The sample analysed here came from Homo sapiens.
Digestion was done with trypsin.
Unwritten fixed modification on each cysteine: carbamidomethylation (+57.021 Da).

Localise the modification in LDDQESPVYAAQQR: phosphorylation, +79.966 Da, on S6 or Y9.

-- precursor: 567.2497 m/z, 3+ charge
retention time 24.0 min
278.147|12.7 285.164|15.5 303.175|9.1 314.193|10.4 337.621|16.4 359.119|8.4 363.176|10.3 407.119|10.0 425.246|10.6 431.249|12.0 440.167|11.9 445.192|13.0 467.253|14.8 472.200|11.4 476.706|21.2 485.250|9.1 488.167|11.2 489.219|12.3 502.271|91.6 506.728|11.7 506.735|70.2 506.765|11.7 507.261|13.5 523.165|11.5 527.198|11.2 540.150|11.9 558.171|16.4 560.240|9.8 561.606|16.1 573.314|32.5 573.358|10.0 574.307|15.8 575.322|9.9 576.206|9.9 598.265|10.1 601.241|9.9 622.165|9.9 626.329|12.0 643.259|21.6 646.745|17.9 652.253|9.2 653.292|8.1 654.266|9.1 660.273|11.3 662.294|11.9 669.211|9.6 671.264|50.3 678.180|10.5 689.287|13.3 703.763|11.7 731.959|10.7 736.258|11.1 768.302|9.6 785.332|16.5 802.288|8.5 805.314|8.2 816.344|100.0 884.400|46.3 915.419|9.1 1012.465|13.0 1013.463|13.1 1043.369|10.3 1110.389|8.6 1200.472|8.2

Judged by y8++ at 506.735, y6+ at 816.344 and b8+ at 884.400, the fit is to Y9 and not to S6. Modified at Y9: LDDQESPVY(ph)AAQQR.

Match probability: 99%
Ions assigned:
m/z 816.344: y6+
m/z 502.271: y4+
m/z 506.735: y8++
m/z 671.264: b6-NH3+
m/z 884.400: b8+
m/z 573.314: y5+
m/z 785.332: b7+
m/z 1013.463: y8+ isotope
m/z 1012.465: y8+
m/z 472.200: b4+
m/z 601.241: b5+
m/z 768.302: b7-NH3+
m/z 303.175: y2+
m/z 485.250: y4-NH3+
m/z 915.419: y7+
m/z 1110.389: b9-NH3+
m/z 359.119: DDQ internal